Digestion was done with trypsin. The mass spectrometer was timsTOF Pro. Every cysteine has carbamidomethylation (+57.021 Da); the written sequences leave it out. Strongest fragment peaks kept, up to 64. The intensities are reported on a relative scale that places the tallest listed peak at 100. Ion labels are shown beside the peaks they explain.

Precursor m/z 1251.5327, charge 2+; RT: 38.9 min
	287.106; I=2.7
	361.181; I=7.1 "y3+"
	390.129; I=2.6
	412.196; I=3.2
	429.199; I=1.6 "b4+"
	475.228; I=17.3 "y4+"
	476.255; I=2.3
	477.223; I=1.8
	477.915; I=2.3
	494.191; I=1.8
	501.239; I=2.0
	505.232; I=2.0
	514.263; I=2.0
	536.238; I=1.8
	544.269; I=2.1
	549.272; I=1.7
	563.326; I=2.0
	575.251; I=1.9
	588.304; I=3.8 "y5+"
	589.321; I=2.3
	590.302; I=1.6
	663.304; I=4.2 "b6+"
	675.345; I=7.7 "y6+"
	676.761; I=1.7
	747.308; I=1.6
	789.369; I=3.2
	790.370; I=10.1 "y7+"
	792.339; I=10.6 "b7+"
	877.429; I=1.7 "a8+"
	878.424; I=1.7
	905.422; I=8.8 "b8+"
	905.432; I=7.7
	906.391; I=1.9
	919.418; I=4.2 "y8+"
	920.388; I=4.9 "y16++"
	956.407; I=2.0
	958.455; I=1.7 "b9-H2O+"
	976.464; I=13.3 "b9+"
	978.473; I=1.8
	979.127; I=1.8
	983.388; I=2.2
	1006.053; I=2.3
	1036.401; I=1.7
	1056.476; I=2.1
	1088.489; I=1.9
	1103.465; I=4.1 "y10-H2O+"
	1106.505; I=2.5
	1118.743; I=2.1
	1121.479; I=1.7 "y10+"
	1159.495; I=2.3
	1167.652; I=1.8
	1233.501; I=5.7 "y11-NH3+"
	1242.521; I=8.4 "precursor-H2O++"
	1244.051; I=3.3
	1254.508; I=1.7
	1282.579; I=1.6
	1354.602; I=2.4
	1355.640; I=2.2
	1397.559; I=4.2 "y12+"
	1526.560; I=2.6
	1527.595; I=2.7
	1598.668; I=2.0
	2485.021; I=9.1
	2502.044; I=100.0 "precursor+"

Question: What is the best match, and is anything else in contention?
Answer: DALEYAELAEM[Oxidation]ESDEDSLNDAR
Est. probability: 99%

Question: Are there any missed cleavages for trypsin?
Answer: It has none.

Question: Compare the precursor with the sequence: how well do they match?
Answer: m/z calculated: 1251.5267. Resulting error: +4.8 ppm.